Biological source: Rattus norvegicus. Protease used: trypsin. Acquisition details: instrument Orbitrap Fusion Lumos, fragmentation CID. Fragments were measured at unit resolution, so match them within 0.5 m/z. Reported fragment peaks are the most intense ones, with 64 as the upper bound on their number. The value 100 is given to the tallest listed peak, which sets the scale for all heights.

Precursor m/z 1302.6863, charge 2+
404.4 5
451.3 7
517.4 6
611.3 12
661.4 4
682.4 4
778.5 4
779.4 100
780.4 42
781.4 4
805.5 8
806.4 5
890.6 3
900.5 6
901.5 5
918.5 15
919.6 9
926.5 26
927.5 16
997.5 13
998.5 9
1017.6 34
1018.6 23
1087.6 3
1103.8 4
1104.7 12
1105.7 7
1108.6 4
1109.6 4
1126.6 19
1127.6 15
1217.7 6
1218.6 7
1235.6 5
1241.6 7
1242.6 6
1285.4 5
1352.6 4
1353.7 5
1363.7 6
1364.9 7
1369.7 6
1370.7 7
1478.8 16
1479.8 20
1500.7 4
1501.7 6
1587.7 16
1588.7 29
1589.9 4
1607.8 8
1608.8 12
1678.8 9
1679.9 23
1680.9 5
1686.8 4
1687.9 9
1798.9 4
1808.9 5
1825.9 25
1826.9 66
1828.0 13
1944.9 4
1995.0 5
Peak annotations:
451.3  y1
611.3  y2
682.4  y3
779.4  y4
926.5  y5
997.5  y6
1126.6  y7
1241.6  y8
1369.7  y9
1500.7  y10
1587.7  y11
1686.8  y12
404.4  b1
517.4  b2
661.4  b4
805.5  b6
918.5  b7
1017.6  b8
1104.7  b9
1235.6  b10
1363.7  b11
1478.8  b12
1607.8  b13
1678.8  b14
1825.9  b15
1108.6  y7-H2O
1109.6  y7-NH3
1352.6  y9-NH3
1087.6  b9-NH3
1217.7  b10-H2O
1218.6  b10-NH3
1808.9  b15-NH3
890.6  a7
780.4  y4 13C
806.4  b6 13C
919.6  b7 13C
927.5  y5 13C
998.5  y6 13C
1018.6  b8 13C
1105.7  b9 13C
1127.6  y7 13C
1242.6  y8 13C
Rank 1: (tmtpro)-VLGSGSLVSMQDEAFPAC(cam)K(tmtpro) (0.99)
PTMs: a TMTpro tag on the N-terminus, carbamidomethylation on C18 and a TMTpro tag on K19; Mass error: -0.2 ppm; Bonds covered: 16 of 18; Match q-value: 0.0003; Protein: Microtubule-associated protein 1S (Map1s, P0C5W1); Residues: 951-969